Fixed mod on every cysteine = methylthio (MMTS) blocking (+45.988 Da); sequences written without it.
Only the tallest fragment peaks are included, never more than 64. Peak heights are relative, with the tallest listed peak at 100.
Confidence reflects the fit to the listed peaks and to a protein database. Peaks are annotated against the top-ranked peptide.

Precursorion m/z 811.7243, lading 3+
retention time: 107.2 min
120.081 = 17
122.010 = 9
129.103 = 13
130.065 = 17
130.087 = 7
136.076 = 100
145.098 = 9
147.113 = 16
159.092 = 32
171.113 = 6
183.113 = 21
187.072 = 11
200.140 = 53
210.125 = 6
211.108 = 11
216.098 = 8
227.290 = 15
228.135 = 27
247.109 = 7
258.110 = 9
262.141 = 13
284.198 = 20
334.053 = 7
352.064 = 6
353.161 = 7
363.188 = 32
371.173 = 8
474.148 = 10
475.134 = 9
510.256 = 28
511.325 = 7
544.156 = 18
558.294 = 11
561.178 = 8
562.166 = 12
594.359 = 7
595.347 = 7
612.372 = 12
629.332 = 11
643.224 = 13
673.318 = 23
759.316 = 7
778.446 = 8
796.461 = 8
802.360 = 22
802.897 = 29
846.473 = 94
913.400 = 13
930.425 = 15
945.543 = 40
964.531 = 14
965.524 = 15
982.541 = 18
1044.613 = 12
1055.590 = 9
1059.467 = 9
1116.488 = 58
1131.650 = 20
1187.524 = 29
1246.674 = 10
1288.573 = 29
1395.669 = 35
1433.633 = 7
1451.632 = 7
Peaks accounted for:
120.081 imm. F
129.103 y1-H2O
130.087 y1-NH3
136.076 imm. Y
147.113 y1
159.092 imm. W
171.113 b2
187.072 int(GE)
200.140 int(LN-CO)
216.098 int(NT)
228.135 int(LN)
258.110 int(EQ)
262.141 y2
284.198 b3
353.161 int(PSW-H2O)
363.188 y3
371.173 int(PSW)
510.256 y4
511.325 b5
594.359 b6-H2O
595.347 b6-NH3
612.372 b6
673.318 y5
778.446 b8-H2O
796.461 b8
802.360 y6
913.400 y7-NH3
930.425 y7
964.531 b9-H2O
982.541 b9
1059.467 y8
1116.488 y9
1187.524 y10
1288.573 y11
1433.633 y12-H2O
1451.632 y12
Proposed peptides:
  IGILNTPSWYTAGEQEYFTDK (prob. 0.99)
Formula: C112H161N25O36 | Calculated monoisotopic mass: 2432.1536 Da | Matched intensity: 60% | Order not shown by the fragments: I1-G2, L4-N5, P7-S8

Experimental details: The sample originates from Arabidopsis thaliana. Conditions of this sample: strain: Col-0; material: seedlings, 7-day-old; extract: streptavidin pull-down of biotinylated proteins, on-bead trypsin digest. Digestion protease: trypsin. Instrument used: Orbitrap Exploris 480. Fragmentation used: HCD.